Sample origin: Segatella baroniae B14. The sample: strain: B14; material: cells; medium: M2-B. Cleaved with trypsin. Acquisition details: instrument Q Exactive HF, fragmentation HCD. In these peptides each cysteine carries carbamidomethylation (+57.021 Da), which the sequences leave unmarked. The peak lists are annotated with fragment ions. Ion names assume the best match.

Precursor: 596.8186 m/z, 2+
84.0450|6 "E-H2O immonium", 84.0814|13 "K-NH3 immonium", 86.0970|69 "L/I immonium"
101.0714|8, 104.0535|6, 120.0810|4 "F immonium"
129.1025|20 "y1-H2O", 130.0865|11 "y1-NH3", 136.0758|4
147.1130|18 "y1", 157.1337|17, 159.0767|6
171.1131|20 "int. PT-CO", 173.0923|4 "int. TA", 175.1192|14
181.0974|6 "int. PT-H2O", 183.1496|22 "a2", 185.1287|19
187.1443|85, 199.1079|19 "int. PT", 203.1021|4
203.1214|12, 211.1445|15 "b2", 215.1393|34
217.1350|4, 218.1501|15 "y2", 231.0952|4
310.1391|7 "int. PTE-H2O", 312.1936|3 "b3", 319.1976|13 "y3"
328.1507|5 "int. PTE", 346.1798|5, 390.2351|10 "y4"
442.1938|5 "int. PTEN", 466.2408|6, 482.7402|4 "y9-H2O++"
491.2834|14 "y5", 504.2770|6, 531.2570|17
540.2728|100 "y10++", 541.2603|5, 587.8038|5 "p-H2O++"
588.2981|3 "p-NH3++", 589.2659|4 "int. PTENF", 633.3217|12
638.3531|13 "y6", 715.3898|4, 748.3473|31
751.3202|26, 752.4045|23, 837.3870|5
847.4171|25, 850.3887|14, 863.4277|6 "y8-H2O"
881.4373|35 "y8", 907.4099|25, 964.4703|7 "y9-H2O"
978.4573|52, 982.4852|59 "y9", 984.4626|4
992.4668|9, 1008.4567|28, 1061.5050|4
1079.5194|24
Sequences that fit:
1. LPTENFTATAK (confidence 0.90)
Chemical formula: C53H85N13O18
Monoisotopic mass: 1191.6136 Da
Precursor mass error: +7.6 ppm
Bond coverage: 9 of 10
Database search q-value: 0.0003
Source protein: Xylan 1,4-beta-xylosidase (PBR_1276, D8DTM5)
Protein positions: 403-413
Protein's organism: Segatella baroniae
Measured neutral mass: 1191.623 Da
Residues the ladder does not order: E4-N5